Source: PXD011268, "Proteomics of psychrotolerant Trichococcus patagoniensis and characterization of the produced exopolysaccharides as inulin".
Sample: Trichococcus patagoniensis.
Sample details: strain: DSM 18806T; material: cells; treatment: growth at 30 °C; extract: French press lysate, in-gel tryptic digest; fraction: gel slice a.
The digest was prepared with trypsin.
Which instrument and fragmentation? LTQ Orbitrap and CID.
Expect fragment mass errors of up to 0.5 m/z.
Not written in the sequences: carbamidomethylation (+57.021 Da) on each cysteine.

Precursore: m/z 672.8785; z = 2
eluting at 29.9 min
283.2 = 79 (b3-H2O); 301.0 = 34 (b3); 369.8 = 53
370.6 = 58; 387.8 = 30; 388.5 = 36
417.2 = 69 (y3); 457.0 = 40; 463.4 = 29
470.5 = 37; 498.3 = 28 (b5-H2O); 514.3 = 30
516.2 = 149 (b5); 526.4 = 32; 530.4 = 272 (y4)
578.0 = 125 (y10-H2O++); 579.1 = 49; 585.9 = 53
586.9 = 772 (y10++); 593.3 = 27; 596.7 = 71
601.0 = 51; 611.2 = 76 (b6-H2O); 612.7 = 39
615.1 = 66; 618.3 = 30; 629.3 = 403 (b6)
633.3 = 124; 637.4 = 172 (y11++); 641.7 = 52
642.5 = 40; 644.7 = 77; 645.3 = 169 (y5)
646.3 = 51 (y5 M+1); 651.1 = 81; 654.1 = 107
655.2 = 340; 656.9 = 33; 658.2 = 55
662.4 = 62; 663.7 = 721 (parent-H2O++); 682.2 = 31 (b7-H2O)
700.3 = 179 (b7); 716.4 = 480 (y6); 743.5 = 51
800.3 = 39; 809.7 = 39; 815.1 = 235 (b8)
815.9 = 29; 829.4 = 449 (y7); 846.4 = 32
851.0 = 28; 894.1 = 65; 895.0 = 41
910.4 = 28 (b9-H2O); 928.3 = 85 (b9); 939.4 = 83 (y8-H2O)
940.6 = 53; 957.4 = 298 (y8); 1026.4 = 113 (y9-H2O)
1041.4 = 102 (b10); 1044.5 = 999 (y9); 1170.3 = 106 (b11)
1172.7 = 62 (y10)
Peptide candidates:
1) ATKSQIADLLER (99%)
Modified residues: none
Calculated mass: 1343.7409 Da
Share of listed intensity explained: 75%
Bonds covered: 11 of 11
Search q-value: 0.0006
From protein: Formate acetyltransferase (C8U37_10680, A0A2T5IM95)
Neutral mass: 1343.742 Da
Order not fixed by the main ion series: none